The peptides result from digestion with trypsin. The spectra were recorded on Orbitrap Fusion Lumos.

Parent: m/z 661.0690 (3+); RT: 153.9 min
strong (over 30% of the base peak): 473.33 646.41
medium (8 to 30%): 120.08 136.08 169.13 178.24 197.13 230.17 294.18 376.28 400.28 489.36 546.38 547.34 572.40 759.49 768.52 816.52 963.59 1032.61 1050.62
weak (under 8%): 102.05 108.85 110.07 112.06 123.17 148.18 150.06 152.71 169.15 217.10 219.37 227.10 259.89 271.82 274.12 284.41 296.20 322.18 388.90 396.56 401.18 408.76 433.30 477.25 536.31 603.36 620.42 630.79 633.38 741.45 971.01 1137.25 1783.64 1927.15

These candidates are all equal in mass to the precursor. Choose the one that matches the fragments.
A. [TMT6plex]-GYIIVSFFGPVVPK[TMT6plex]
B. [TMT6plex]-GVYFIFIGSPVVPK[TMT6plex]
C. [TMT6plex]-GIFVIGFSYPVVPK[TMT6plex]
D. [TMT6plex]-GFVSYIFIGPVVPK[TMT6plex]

Option C. Matched b and y ions by option: 4 for A, 4 for B, 11 for C and 4 for D.

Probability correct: 0.99
Fragment annotation:
* 376.28 = y1
* 473.33 = y2
* 572.40 = y3
* 768.52 = y5
* 400.28 = b2
* 547.34 = b3
* 646.41 = b4
* 759.49 = b5
* 816.52 = b6
* 963.59 = b7
* 1050.62 = b8
* 1032.61 = b8-H2O
* 169.13 = internal PV-CO
* 197.13 = internal PV
* 296.20 = internal PVV
* 120.08 = Imm-F
* 136.08 = Imm-Y
* 230.17 = tag ion